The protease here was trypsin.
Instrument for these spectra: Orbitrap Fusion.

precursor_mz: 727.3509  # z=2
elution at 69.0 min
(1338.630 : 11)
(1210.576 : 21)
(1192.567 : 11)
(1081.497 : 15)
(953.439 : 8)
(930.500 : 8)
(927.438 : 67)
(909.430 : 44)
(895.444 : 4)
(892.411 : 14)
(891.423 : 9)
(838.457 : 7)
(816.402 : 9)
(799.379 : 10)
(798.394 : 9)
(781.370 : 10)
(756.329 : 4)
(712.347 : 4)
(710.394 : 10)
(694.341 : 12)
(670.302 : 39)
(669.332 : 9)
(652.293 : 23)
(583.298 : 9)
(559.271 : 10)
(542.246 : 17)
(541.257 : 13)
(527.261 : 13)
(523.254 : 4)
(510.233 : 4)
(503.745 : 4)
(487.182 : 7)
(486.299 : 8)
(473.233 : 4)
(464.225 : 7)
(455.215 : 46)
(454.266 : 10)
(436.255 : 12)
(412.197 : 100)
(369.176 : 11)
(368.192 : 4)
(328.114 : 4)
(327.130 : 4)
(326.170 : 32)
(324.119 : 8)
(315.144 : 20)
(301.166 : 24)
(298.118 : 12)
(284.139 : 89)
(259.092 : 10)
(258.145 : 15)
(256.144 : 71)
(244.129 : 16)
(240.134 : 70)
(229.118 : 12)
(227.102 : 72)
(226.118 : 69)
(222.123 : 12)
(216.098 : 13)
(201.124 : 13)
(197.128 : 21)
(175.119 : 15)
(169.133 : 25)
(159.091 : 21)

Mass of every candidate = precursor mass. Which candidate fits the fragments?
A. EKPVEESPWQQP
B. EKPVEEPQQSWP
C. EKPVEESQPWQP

Answer: C (EKPVEESQPWQP). Matched b and y ions: 8 for A, 5 for B and 11 for C.

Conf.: firm, 99%
Fragment matches:
- immonium W, 159.091
- y2-18, 226.118
- y2-17, 227.102
- b2-18, 240.134
- y2, 244.129
- b2, 258.145
- int. PVE, 326.170
- y3-18, 412.197
- b4-18, 436.255
- b4, 454.266
- b8-18^2, 455.215
- b8^2, 464.225
- b9-18^2, 503.745
- y4-17, 510.233
- y4, 527.261
- int. PVEES, 542.246
- b5, 583.298
- int. PVEESQ, 670.302
- b6-18, 694.341
- b6, 712.347
- b7-18, 781.370
- b7, 799.379
- b8-18, 909.430
- b8, 927.438
- y9-18, 1081.497
- b10-18, 1192.567
- b10, 1210.576
- b11, 1338.630